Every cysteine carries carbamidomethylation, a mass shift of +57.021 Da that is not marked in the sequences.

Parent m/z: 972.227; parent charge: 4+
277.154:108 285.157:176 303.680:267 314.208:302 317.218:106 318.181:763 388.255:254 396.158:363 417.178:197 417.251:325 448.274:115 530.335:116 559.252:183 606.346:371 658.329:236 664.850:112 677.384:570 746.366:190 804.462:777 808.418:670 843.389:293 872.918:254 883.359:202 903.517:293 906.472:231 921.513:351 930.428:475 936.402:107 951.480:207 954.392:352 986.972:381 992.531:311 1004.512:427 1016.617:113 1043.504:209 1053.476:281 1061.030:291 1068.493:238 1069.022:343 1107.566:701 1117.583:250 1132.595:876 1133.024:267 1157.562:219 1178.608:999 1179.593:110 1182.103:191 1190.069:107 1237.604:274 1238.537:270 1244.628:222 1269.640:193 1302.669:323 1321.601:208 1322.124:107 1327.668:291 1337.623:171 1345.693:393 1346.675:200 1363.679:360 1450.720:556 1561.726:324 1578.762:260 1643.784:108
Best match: AVFVLDEDNKITYLEYLDEMTNHPNYDAALAAVK
How sure: fairly confident
Competing matches: nothing close
Mods: none; Elemental formula: C175H265N41O57S; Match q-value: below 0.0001; Neutral mass: 3884.879 Da
Explained peaks:
317.218 y3
318.181 b3
388.255 y4
417.251 b4
530.335 b5
658.329 y18^3
664.850 b12-17^2
746.366 b13-17^2
872.918 y16^2
921.513 y9
930.428 y17^2
986.972 y18^2
1043.504 b26^3
1068.493 y19^2
1132.595 y11
1133.024 y20^2
1244.628 b11
1269.640 y12
1321.601 y23^2
1327.668 b12-18
1345.693 b12

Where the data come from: Sample: Streptococcus mutans serotype C. Sample conditions: material: cytoplasmic membrane; medium: Terleckyj defined medium; genotype: wild type. Proteolysis: trypsin. MS instrument: Q Exactive HF.